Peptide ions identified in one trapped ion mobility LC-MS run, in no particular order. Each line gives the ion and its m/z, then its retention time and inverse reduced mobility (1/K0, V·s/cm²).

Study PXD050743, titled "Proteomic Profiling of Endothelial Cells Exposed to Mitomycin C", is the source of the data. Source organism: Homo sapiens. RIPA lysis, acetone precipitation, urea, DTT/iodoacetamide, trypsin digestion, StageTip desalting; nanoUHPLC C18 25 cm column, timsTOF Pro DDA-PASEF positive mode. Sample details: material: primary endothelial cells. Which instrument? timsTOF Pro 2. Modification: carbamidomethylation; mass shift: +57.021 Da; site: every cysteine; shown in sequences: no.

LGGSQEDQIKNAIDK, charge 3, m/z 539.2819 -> 1/K0 0.793, RT 17.7 min
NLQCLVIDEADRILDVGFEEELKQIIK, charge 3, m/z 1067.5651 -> 1/K0 1.279, RT 63.6 min
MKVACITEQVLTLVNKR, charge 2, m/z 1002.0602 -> 1/K0 1.288, RT 50.2 min
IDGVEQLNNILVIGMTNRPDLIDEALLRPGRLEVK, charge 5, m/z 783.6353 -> 1/K0 1.002, RT 60.8 min
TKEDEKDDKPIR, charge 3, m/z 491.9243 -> 1/K0 0.815, RT 5.5 min
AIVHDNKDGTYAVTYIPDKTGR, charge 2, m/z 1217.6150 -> 1/K0 1.306, RT 19.0 min
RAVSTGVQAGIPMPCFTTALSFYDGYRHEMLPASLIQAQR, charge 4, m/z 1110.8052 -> 1/K0 1.200, RT 59.6 min
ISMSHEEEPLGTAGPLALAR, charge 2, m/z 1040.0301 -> 1/K0 1.220, RT 38.3 min
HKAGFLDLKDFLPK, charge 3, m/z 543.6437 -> 1/K0 0.869, RT 45.1 min
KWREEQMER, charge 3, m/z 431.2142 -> 1/K0 0.755, RT 7.3 min
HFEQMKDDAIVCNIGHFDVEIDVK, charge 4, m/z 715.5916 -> 1/K0 0.986, RT 46.6 min
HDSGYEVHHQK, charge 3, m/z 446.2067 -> 1/K0 0.747, RT 1.3 min
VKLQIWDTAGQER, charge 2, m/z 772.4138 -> 1/K0 1.049, RT 28.2 min
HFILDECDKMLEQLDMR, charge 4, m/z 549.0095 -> 1/K0 0.833, RT 48.2 min
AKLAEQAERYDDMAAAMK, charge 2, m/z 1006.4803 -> 1/K0 1.186, RT 22.0 min
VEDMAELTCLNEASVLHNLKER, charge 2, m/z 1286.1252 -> 1/K0 1.401, RT 44.5 min
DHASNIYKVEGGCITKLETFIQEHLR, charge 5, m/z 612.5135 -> 1/K0 0.884, RT 55.4 min
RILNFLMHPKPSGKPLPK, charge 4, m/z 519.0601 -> 1/K0 0.881, RT 22.2 min
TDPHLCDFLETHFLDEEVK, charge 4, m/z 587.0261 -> 1/K0 0.891, RT 50.8 min
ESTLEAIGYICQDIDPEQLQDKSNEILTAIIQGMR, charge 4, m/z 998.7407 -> 1/K0 1.162, RT 63.4 min
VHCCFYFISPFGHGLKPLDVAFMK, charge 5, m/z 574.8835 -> 1/K0 0.916, RT 56.4 min
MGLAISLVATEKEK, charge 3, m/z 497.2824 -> 1/K0 0.844, RT 35.5 min
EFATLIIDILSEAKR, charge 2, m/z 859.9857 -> 1/K0 1.165, RT 62.5 min
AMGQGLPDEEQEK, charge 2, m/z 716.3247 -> 1/K0 0.982, RT 13.5 min
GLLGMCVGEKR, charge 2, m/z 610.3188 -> 1/K0 0.979, RT 22.2 min
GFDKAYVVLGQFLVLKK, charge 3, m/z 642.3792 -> 1/K0 0.938, RT 56.1 min
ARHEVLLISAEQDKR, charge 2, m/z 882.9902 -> 1/K0 1.156, RT 13.1 min
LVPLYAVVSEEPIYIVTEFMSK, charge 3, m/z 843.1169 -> 1/K0 1.075, RT 64.3 min
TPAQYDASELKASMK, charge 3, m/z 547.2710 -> 1/K0 0.835, RT 18.2 min
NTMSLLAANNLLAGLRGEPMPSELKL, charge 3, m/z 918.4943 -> 1/K0 1.153, RT 61.1 min
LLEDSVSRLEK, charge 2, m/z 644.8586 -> 1/K0 0.991, RT 20.3 min
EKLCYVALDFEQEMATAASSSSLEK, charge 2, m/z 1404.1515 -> 1/K0 1.430, RT 55.7 min
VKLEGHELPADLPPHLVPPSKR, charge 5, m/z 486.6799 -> 1/K0 0.843, RT 29.9 min
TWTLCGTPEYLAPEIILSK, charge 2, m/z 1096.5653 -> 1/K0 1.241, RT 59.7 min
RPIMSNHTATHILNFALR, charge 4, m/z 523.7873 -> 1/K0 0.867, RT 31.2 min
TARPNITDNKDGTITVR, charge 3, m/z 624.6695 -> 1/K0 0.925, RT 13.5 min
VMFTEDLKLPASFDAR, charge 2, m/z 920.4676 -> 1/K0 1.176, RT 49.5 min
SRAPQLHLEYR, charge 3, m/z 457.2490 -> 1/K0 0.773, RT 15.2 min
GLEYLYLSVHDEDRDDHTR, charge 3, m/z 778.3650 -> 1/K0 0.975, RT 29.6 min
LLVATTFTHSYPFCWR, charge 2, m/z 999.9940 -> 1/K0 1.225, RT 52.4 min
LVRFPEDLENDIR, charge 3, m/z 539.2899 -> 1/K0 0.786, RT 38.2 min
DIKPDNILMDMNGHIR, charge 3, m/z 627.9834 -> 1/K0 0.929, RT 39.8 min
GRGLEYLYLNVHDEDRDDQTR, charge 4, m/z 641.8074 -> 1/K0 0.901, RT 26.5 min
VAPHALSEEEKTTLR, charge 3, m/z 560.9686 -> 1/K0 0.865, RT 12.3 min
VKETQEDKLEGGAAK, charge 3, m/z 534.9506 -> 1/K0 0.837, RT 7.0 min
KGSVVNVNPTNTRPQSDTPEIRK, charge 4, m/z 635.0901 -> 1/K0 0.879, RT 14.2 min
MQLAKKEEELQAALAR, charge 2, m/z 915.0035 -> 1/K0 1.141, RT 25.4 min
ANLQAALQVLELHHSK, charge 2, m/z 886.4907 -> 1/K0 1.177, RT 40.3 min
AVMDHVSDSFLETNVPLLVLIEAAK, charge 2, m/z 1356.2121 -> 1/K0 1.492, RT 63.1 min
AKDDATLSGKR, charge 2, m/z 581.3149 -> 1/K0 0.893, RT 5.6 min
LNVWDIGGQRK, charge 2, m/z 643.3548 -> 1/K0 0.941, RT 27.4 min
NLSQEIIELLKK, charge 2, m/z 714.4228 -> 1/K0 1.038, RT 54.4 min
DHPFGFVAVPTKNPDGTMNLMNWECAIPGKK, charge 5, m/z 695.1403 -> 1/K0 1.019, RT 53.3 min
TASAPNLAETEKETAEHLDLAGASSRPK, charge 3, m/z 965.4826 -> 1/K0 1.202, RT 31.6 min
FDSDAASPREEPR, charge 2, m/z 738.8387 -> 1/K0 1.002, RT 9.0 min
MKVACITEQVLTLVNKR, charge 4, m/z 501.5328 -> 1/K0 0.816, RT 50.2 min
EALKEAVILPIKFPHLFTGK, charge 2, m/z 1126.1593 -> 1/K0 1.378, RT 53.4 min
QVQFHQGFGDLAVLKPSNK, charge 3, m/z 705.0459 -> 1/K0 0.973, RT 34.5 min